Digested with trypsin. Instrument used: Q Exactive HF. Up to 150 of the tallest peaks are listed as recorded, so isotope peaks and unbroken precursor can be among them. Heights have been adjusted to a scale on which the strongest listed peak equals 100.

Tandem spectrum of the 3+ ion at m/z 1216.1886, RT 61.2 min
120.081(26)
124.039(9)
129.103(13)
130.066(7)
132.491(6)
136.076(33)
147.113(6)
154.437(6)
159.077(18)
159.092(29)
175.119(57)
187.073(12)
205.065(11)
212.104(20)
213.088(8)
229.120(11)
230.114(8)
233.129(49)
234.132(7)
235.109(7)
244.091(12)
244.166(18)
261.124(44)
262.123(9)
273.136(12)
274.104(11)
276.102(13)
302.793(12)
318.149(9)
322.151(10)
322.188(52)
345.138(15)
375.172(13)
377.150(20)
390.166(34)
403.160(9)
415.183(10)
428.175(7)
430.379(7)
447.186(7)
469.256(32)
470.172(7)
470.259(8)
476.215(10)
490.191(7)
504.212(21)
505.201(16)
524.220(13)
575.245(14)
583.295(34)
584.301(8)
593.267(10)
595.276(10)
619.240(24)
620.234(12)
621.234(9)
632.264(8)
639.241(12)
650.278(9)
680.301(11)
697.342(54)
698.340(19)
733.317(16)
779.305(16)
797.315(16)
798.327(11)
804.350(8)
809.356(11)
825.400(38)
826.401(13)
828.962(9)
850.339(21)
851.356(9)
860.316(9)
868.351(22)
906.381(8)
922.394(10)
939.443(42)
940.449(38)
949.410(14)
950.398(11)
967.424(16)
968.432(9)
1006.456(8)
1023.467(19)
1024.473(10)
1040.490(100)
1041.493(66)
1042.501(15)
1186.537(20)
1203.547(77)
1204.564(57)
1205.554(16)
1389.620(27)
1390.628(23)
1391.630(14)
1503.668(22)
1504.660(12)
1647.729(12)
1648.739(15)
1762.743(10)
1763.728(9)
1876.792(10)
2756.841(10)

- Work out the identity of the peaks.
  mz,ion
175.119,y1 +R
322.188,y2 +F
469.256,y3 +F
583.295,y4 +N
697.342,y5 +N
825.400,y6 +Q
939.443,y7 +N
1040.490,y8 +T
1203.547,y9 +Y
1389.620,y10 +W
1503.668,y11 +N
1647.729,y13 +GS
1762.743,y14 +D
1876.792,y15 +N
159.077,b2 +AS
230.114,b3 +A
345.138,b4 +D
593.267,b6 +FT
650.278,b7 +G
797.315,b8 +M(ox)
868.351,b9 +A
967.424,b10 +V
1023.467,y8-NH3
1186.537,y9-NH3
212.104,b3-H2O
575.245,b6-H2O
632.264,b7-H2O
733.317,b8-CH4SO
779.305,b8-H2O
804.350,b9-CH4SO
850.339,b9-H2O
949.410,b10-H2O
187.073,int(AD)
205.065,int(GM(ox))
213.088,int(DP)
229.120,int(ID)
233.129,int(PY-CO)
244.091,int(EN)
261.124,int(PY)
274.104,int(SAD)
276.102,int(GM(ox)A)
318.149,int(M(ox)AV)
375.172,int(GM(ox)AV)
377.150,int(TGM(ox)A)
390.166,int(PYE)
415.183,int(IDAD)
447.186,int(ADPY)
504.212,int(PYEN)
619.240,int(PYEND)
120.081,immonium F
136.076,immonium Y
159.092,immonium W
234.132,int(PY-CO) iso1
470.259,y3 iso1
584.301,y4 iso1
698.340,y5 iso1
826.401,y6 iso1
940.449,y7 iso1
968.432,b10 iso1
1024.473,y8-NH3 iso1
1041.493,y8 iso1
1042.501,y8 iso2
1390.628,y10 iso1
1391.630,y10 iso2
1504.660,y11 iso1
1648.739,y13 iso1

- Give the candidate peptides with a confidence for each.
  {"ASADFTGM(ox)AVIDADPYENDGSNWYTNQNNFFR": 0.99}